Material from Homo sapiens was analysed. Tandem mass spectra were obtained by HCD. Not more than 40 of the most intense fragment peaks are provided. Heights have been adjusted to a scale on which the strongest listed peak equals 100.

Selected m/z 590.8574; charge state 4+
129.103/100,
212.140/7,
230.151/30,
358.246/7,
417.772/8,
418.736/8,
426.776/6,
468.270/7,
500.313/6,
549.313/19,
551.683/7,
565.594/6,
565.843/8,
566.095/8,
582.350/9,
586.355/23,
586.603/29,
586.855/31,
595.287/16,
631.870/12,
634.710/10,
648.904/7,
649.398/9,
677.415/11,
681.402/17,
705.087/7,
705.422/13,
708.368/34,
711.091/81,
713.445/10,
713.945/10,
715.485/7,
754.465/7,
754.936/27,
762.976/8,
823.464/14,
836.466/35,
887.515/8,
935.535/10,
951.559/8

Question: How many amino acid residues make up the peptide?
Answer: 20 residues.

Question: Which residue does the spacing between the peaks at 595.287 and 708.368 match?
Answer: A difference of 113.081 is observed; it matches leucine or isoleucine (L/I), residue mass 113.084.

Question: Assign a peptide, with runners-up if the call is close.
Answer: {"TKTKKKHFVAQKVKLFRASD": 0.98}

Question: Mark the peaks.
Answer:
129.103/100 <?>,
212.140/7 <b2-18>,
230.151/30 <b2>,
358.246/7 <b6^2+>,
417.772/8 <b7-18^2+>,
418.736/8 <y7^2+>,
426.776/6 <b7^2+>,
468.270/7 <y8^2+>,
500.313/6 <b8^2+>,
549.313/19 <y14^3+>,
551.683/7 <b14^3+>,
565.594/6 <y19^4+>,
565.843/8 <y19^4+ isotope>,
566.095/8 <y19^4+ 2nd isotope>,
582.350/9 <?>,
586.355/23 <p-18^4+>,
586.603/29 <p-17^4+>,
586.855/31 <p-17^4+ isotope>,
595.287/16 <y5>,
631.870/12 <y11^2+>,
634.710/10 <y16^3+>,
648.904/7 <?>,
649.398/9 <b11^2+>,
677.415/11 <y17^3+>,
681.402/17 <y12^2+>,
705.087/7 <?>,
705.422/13 <?>,
708.368/34 <y6>,
711.091/81 <y18^3+>,
713.445/10 <b12^2+>,
713.945/10 <b12^2+ isotope>,
715.485/7 <b6>,
754.465/7 <b13-17^2+>,
754.936/27 <y13^2+>,
762.976/8 <b13^2+>,
823.464/14 <y14^2+>,
836.466/35 <y7>,
887.515/8 <y15^2+>,
935.535/10 <y8>,
951.559/8 <y16^2+>